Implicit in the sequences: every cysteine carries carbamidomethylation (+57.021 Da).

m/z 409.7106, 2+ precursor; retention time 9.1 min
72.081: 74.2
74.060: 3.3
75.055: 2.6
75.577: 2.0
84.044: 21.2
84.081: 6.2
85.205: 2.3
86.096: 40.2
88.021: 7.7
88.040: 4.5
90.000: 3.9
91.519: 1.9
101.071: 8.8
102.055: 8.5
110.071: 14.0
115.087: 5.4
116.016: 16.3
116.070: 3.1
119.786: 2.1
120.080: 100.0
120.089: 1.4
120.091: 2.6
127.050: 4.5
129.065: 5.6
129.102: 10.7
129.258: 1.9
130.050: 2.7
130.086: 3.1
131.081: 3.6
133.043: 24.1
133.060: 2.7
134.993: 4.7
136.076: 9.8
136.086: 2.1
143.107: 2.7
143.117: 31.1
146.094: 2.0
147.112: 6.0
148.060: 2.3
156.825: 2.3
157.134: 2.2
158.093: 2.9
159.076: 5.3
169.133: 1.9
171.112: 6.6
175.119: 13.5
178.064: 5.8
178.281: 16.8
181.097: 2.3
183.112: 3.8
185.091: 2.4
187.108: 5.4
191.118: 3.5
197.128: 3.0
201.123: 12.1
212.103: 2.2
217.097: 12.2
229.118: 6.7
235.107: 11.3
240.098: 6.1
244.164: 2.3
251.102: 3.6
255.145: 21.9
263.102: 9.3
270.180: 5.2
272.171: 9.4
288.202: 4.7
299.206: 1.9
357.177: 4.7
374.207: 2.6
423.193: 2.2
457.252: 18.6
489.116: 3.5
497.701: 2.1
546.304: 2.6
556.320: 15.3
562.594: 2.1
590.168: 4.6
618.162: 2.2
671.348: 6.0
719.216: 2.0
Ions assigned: 72.081: imm. V; 84.044: imm. Q-17; 88.040: imm. D; 101.071: imm. Q; 120.080: imm. F; 158.093: y1-17; 175.119: y1; 235.107: a2; 255.145: y2-17; 263.102: b2; 272.171: y2; 457.252: y4; 556.320: y5; 671.348: y6
Peptide: FDVGQPR - fairly high, 95%
Mods: none
Formula: C36H55N11O11
Error: -2.0 ppm
Share of listed intensity explained: 45%
Protein: Cation-independent mannose-6-phosphate receptor (IGF2R, P11717)
Protein positions: 243-249
Observed mass: 817.407 Da
Stretches of unproven order: G4-Q5

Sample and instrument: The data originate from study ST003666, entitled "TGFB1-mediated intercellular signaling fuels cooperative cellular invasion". The biological material was derived from Homo sapiens. Sample conditions: material: conditioned medium; strain: follower subpopulation. Proteins were subjected to digestion with trypsin. Spectra were recorded on Thermo Orbitrap Fusion Lumos Tribrid using HCD fragmentation.